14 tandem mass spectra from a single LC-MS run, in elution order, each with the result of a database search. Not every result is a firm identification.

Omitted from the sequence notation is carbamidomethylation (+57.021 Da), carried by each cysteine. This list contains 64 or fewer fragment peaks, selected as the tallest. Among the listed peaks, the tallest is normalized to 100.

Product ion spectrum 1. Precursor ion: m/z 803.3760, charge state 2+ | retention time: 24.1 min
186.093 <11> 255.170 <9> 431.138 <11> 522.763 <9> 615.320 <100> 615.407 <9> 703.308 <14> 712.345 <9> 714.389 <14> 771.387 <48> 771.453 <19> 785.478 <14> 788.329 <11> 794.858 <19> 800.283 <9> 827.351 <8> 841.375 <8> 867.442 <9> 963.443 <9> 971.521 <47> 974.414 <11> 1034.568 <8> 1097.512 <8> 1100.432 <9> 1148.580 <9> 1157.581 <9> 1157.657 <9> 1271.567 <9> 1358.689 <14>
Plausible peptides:
  SCSNWSLGVPAGNTR 90%
Error: +0.6 ppm | Measured neutral mass: 1604.737 Da
Annotation: y_6 (615.320); y_10 (971.521); parent-17^2 (794.858); y_7 (714.389); y_13 (1358.689); b_9-17 (974.414); b_4-18 (431.138)

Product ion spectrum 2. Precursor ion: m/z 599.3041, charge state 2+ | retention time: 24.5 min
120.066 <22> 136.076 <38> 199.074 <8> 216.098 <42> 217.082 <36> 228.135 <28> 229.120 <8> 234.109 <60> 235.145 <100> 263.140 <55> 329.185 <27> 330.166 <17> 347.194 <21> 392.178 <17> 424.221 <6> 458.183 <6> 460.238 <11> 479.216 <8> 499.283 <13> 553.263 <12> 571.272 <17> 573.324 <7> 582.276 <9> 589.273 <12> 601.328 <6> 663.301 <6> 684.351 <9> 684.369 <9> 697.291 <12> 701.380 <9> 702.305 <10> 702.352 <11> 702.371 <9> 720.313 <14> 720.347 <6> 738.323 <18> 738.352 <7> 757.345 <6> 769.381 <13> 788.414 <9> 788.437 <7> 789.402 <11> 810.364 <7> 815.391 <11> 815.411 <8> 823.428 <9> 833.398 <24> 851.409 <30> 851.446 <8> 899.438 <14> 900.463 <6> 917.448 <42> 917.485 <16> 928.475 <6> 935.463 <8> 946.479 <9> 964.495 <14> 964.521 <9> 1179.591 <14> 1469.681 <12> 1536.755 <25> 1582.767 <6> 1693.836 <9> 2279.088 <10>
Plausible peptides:
  YVESTTGILNT 99%
Error: +1.0 ppm | Measured neutral mass: 1196.594 Da
Annotation: a_2 (235.145); y_2 (234.109); b_2 (263.140); y_2-18 (216.098); y_9-18 (917.448); imm Y (136.076); y_2-17 (217.082); b_8 (851.409); int(LN) (228.135); y_3-18 (329.185); b_8-18 (833.398); y_1 (120.066); y_3 (347.194); b_7 (738.323); b_3 (392.178); y_3-17 (330.166); b_7-18 (720.313); b_9 (964.495); y_5-18 (499.283); y_8-17 (789.402); y_7-17 (702.371); y_8-18 (788.414); b_9-18 (946.479); y_7-18 (701.380); b_4 (479.216); y_9 (935.463); b_6-18 (663.301); y_6-17 (601.328)

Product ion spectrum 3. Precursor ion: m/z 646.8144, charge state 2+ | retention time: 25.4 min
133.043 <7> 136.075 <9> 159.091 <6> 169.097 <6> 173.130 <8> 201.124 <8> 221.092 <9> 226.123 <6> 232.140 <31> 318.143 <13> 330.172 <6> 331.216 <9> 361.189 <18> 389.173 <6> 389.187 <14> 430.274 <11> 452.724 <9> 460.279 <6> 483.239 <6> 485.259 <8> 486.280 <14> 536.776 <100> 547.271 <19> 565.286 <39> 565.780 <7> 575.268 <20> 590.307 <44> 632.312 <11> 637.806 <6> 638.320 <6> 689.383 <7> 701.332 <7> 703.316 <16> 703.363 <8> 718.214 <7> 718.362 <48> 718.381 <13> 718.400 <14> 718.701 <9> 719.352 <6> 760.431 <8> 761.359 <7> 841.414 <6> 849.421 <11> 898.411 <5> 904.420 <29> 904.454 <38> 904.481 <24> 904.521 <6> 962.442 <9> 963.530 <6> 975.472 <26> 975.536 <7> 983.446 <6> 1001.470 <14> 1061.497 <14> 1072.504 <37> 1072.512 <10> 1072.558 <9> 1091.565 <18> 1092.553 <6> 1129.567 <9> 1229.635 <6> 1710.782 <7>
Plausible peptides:
  YGPAWQCVVGR 99%
Error: +0.8 ppm | Source protein: Dynein light chain type 1 (X801_06002, A0A1S8WUD9) | Measured neutral mass: 1291.614 Da
Annotation: y_9^2 (536.776); y_6 (718.362); y_5 (590.307); y_10^2 (565.286); y_7 (904.454); y_2 (232.140); y_8 (975.472); b_5 (575.268); a_4 (361.189); b_6 (703.316); b_9 (1061.497); b_4 (389.187); b_3 (318.143); y_4 (430.274); y_10 (1129.567); imm Y (136.075); b_2 (221.092); y_7^2 (452.724); imm C(cam) (133.043); y_6-17 (701.332); imm W (159.091); int(PA) (169.097); parent-18^2 (637.806)

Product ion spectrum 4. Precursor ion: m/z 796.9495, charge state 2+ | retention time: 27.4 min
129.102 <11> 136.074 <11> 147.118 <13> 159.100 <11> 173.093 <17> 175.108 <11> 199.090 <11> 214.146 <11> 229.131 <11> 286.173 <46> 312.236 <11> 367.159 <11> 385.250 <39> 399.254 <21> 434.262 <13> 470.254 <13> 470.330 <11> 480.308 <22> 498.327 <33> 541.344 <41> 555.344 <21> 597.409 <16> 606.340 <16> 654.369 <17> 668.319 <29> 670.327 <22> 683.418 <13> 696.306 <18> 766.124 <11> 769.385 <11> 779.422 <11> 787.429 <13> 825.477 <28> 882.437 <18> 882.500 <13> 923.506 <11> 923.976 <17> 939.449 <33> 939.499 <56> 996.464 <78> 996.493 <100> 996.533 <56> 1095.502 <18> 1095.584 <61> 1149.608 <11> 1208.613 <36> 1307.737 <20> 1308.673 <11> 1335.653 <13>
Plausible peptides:
  VSVVIVGPGDEPPSLK 90%
Error: +1.5 ppm | Source protein: C2 domain-containing protein (T265_03596, A0A074ZR69) | Measured neutral mass: 1591.884 Da
Annotation: y_10 (996.493); y_11 (1095.584); y_9 (939.499); b_3 (286.173); y_5 (541.344); b_4 (385.250); b_5 (498.327); y_13 (1307.737); y_13^2 (654.369); b_6 (597.409); y_9^2 (470.254); y_1-18 (129.102); b_10 (923.506); b_12 (1149.608)

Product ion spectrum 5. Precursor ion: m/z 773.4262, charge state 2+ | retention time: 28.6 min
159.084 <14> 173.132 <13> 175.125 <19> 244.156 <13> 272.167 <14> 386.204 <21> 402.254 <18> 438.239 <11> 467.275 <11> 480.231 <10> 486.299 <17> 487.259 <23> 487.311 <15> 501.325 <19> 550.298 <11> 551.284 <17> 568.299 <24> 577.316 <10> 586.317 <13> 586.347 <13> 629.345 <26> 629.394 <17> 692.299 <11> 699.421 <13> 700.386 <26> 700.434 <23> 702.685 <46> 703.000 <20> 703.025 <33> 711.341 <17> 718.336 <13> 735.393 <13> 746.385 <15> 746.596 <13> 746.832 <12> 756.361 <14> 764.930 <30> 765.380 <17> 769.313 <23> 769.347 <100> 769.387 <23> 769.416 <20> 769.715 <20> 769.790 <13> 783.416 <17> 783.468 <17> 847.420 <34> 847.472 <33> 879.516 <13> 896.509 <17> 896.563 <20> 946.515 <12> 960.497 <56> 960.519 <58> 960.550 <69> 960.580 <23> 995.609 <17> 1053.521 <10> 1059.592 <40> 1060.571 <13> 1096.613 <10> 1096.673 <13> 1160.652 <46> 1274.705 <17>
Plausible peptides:
  TGLNTVLM(+15.99)AQVNLR 90%
Error: +2.2 ppm | Measured neutral mass: 1544.838 Da
Annotation: y_8 (960.519); y_10 (1160.652); y_9 (1059.592); y_11-17^2 (629.345); b_6-18 (568.299); b_5 (487.259); b_4 (386.204); y_11 (1274.705); b_6 (586.317)

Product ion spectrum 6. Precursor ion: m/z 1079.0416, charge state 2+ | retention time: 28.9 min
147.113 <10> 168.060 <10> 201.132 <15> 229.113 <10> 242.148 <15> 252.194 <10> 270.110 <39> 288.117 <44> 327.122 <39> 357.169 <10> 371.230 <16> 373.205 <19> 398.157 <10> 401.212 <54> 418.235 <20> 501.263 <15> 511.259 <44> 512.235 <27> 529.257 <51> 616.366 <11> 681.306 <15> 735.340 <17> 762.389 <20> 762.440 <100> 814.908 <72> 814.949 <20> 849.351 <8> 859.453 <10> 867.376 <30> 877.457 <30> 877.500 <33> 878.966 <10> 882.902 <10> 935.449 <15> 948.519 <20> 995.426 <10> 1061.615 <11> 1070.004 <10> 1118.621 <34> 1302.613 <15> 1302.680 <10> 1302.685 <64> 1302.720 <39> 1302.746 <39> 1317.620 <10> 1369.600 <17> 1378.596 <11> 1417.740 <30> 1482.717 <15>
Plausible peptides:
  ATDLQPNDPSGLADPYIEIK 90%
Error: +2.3 ppm | Measured neutral mass: 2156.069 Da
Annotation: y_6 (762.440); y_15^2 (814.908); y_12 (1302.685); b_5 (529.257); b_5-18 (511.259); b_3 (288.117); b_3-18 (270.110); y_10 (1118.621); y_7 (877.457); y_13 (1417.740); b_5-17 (512.235); y_8 (948.519); y_3-18 (371.230); int(LQ) (242.148); a_5 (501.263); b_14-17 (1378.596); y_1 (147.113); y_7-18 (859.453)

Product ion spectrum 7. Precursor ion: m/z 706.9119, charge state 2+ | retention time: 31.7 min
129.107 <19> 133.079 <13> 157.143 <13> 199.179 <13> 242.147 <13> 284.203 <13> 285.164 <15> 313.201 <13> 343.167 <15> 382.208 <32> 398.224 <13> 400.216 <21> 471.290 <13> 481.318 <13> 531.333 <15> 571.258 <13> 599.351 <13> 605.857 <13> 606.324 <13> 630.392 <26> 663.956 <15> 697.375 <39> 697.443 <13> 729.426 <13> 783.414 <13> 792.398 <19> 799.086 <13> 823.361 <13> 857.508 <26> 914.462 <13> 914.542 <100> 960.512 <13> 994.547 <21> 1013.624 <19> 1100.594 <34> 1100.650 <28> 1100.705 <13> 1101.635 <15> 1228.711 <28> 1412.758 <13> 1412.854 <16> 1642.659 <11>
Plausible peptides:
  ALQSVGQVVGDVLK 90%
Error: +4.1 ppm | Source protein: 26S proteasome subunit P45 family protein (X801_09370, A0A1S8WK55) | Measured neutral mass: 1411.809 Da
Annotation: y_9 (914.542); b_4-18 (382.208); y_11 (1100.650); y_12 (1228.711); y_8 (857.508); y_6 (630.392); b_4 (400.216); y_10 (1013.624); y_12-18^2 (605.857)

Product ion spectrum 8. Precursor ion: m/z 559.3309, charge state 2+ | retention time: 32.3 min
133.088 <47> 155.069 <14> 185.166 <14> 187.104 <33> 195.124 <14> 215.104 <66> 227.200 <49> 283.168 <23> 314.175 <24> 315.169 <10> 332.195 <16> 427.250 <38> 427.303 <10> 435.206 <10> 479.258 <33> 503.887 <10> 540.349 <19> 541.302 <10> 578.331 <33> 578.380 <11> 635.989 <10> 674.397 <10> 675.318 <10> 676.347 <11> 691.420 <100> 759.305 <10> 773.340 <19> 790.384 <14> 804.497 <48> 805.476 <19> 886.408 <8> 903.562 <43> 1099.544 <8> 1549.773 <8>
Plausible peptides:
  DVVILVFANK 99%
Error: -6.3 ppm | Measured neutral mass: 1116.647 Da
Annotation: y_6 (691.420); b_2 (215.104); y_7 (804.497); y_8 (903.562); b_4 (427.250); y_4 (479.258); y_5 (578.331); b_3 (314.175); b_5 (540.349); y_3 (332.195); y_3-17 (315.169); y_6-17 (674.397)

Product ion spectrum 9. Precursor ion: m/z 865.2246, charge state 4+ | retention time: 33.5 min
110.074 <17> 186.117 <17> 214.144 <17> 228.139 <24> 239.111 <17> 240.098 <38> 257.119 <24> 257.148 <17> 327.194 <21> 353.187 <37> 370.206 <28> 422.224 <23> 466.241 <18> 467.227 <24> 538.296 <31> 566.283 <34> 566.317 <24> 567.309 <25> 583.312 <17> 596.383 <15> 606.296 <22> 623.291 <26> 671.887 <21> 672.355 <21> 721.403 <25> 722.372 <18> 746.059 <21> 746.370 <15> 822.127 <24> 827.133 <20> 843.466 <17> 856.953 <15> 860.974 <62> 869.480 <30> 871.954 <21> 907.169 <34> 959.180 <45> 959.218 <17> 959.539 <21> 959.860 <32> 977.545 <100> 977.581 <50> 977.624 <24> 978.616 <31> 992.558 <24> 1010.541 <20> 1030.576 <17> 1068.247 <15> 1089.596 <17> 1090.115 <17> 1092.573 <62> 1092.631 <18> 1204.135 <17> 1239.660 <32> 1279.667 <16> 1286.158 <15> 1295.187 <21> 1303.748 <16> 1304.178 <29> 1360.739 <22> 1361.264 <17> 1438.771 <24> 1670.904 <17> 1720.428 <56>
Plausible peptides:
  QQLNVGVIQANDLALRPGVEHLDPYASVSLLK 90%
Error: -1.0 ppm | Source protein: C2 domain-containing protein (T265_03149, A0A075A497) | Measured neutral mass: 3456.869 Da
Annotation: parent-17^4 (860.974); y_10 (1092.573); y_9 (977.581); y_27^3 (959.180); b_2-17 (240.098); b_3-17 (353.187); b_5-17 (566.283); y_25^3 (907.169); y_23^2 (1239.660); y_10-17^2 (538.296); y_24^3 (869.480); b_3 (370.206); b_7-18 (721.403); b_4-17 (467.227); b_2 (257.119); y_24-17^2 (1295.187); y_9-18 (959.539); b_4-18 (466.241); b_7-17 (722.372); imm H (110.074); b_2-18 (239.111); b_5 (583.312); y_20^2 (1089.596); y_22^2 (1204.135)

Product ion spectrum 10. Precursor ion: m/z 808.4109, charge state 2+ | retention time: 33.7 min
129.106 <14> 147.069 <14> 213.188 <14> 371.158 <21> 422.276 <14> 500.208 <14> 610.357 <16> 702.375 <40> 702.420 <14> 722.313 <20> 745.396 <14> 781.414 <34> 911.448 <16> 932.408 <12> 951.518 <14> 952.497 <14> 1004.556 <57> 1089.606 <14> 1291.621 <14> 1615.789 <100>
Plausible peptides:
  (-17.03)-QTGTFFGLTEEFKK 90%
Error: +8.8 ppm | Measured neutral mass: 1614.807 Da
Annotation: y_12^2 (702.375); y_6 (781.414); b_4 (371.158); b_7 (722.313); y_8 (951.518); y_3 (422.276); b_5-18 (500.208)

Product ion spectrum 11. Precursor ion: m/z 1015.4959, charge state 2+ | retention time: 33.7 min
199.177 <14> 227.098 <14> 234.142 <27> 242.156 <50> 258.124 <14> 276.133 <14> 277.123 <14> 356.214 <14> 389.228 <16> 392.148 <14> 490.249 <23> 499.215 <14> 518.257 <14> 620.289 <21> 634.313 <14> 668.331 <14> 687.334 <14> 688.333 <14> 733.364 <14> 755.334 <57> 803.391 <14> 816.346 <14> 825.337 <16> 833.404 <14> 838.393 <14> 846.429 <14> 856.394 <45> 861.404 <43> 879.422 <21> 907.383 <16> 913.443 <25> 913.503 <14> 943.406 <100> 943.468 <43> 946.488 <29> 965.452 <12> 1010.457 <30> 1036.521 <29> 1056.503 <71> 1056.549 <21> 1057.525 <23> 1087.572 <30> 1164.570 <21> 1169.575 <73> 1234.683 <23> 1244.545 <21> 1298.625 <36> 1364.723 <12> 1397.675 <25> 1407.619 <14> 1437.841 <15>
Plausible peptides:
  LQFEDVEILSTSM(+15.99)TWSK 98%
Error: +2.9 ppm | Source protein: EF hand (X801_02607, A0A1S8X4V2) | Measured neutral mass: 2028.977 Da
Annotation: y_8 (943.406); y_10 (1169.575); y_9 (1056.503); y_6 (755.334); y_7 (856.394); b_7 (861.404); y_11 (1298.625); b_9 (1087.572); y_2 (234.142); y_12 (1397.675); y_7-18 (838.393); int(QF) (276.133); int(EIL) (356.214); b_4 (518.257)

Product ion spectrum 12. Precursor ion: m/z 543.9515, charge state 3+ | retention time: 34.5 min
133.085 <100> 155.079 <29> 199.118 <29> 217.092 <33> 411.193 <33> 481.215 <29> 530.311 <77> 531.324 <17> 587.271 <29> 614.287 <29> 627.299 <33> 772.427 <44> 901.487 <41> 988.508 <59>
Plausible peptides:
  NVSELVSEELQNLR 90%
Error: -2.6 ppm | Source protein: Uncharacterized protein (T265_08387, A0A074Z9K8) | Measured neutral mass: 1628.833 Da
Annotation: y_4 (530.311); y_8 (988.508); y_6 (772.427); y_7 (901.487)

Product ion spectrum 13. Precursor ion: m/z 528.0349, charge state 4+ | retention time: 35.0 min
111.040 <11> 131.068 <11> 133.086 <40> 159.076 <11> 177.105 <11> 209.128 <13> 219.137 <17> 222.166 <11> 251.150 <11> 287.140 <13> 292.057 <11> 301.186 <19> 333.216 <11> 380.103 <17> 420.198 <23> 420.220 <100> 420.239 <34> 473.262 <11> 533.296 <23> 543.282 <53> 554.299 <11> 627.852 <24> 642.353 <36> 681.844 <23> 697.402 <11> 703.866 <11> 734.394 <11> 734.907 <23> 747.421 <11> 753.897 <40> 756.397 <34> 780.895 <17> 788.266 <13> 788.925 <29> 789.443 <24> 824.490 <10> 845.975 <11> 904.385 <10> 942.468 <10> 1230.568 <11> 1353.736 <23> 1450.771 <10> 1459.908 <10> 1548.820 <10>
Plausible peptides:
  KDEGIVNVVVHLSDAISASR 90%
Error: -5.7 ppm | Measured neutral mass: 2108.110 Da
Annotation: y_4 (420.220); b_5 (543.282); b_6 (642.353); b_7 (756.397); b_15^2 (788.925); y_12^2 (627.852); y_5 (533.296); y_13 (1353.736); int(SA) (159.076); int(HL) (251.150); y_14^2 (734.394); y_14-17 (1450.771); y_15-18 (1548.820)

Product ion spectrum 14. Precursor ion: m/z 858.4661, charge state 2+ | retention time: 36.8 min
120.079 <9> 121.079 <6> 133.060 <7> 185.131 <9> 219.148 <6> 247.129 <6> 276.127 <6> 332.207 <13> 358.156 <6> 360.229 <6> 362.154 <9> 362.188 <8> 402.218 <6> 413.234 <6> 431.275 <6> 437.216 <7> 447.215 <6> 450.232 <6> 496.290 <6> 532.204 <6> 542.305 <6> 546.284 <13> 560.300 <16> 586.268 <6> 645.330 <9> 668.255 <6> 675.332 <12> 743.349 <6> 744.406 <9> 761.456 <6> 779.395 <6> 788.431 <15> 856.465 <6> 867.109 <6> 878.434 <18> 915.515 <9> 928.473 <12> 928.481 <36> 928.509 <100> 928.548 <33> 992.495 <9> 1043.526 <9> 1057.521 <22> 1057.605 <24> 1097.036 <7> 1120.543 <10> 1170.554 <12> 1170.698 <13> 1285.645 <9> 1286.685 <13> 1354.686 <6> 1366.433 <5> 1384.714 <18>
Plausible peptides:
  AVFIDLEPTVIDEVR 50%
  ALFVDLEPSVIDEIR 5%
Different peptides fit this precursor.
Measured neutral mass: 1714.918 Da
Annotation (top candidate): y_8 (928.509); b_7 (788.431); b_5 (546.284); y_11 (1285.645); imm F (120.079); int(VFI) (360.229)

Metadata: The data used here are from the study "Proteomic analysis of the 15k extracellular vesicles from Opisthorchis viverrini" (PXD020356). Taxonomy: Opisthorchis viverrini. Sample conditions: material: extracellular vesicles pelleting at 15,000 g (microvesicles); extract: EV cargo (luminal) proteins. Cleavage enzyme: trypsin. Instrument = TripleTOF 6600.